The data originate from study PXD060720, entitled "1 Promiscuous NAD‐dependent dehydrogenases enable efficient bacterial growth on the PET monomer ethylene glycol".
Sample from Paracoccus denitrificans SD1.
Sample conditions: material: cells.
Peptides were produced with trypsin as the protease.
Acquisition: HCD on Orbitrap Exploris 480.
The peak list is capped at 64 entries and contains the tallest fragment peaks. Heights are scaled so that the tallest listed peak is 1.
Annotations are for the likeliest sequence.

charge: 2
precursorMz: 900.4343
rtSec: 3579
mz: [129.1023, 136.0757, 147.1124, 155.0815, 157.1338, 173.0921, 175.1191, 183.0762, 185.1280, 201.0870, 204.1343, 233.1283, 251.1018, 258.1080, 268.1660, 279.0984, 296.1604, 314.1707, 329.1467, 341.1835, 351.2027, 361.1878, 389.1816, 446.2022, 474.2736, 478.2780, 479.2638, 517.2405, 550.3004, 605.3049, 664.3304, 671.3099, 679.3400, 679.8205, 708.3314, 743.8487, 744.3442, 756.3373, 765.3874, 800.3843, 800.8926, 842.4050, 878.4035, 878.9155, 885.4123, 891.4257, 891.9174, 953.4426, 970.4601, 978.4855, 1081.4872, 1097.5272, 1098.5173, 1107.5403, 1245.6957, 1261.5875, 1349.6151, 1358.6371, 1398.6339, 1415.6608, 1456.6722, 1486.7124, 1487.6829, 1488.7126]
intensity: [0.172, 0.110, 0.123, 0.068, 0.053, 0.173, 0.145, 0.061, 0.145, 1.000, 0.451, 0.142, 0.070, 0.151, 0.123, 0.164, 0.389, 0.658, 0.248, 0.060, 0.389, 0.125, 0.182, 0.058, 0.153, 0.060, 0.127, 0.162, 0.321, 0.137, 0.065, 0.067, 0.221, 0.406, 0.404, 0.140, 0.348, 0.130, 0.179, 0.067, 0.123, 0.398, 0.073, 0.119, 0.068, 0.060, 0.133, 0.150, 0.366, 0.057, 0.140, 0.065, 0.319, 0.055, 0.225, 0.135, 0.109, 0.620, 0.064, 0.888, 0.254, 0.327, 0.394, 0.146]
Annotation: y(1) at 147.1124, y(2) at 204.1343, y(3) at 351.2027, y(4) at 479.2638, y(5) at 550.3004, y(6) at 679.3400, y(7) at 842.4050, y(8) at 970.4601, y(9) at 1098.5173, y(10) at 1261.5875, y(11) at 1358.6371, y(11)^2 at 679.8205, y(12) at 1415.6608, y(12)^2 at 708.3314, y(13) at 1486.7124, y(13)^2 at 743.8487, y(14)^2 at 800.3843, b(2) at 201.0870, b(3) at 314.1707, y(1)-H2O at 129.1023, y(8)-NH3 at 953.4426, y(9)-NH3 at 1081.4872, y(11)-NH3^2 at 671.3099, y(12)-NH3 at 1398.6339, b(2)-H2O at 183.0762, b(3)-H2O at 296.1604, a(2) at 173.0921, precursor-H2O^2 at 891.4257, precursor-NH3^2 at 891.9174, int. GP at 155.0815, int. AL-CO at 157.1338, int. AL at 185.1280, int. EAQ at 329.1467, int. PYQ at 389.1816, int. GPYQ at 446.2022, int. PYQQ at 517.2405, Imm-Y at 136.0757, y(14)^2 isotope at 800.8926
Interpretation: EALAGPYQQYEAQFGK
Match confidence: confident
PTMs: none | Chemical formula: C82H118N20O26 | Monoisotopic mass: 1798.8526 Da | Mass error: +0.8 ppm | Backbone bonds with an ion: 14 of 15 | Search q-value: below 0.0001 | Precursor neutral mass: 1798.854 Da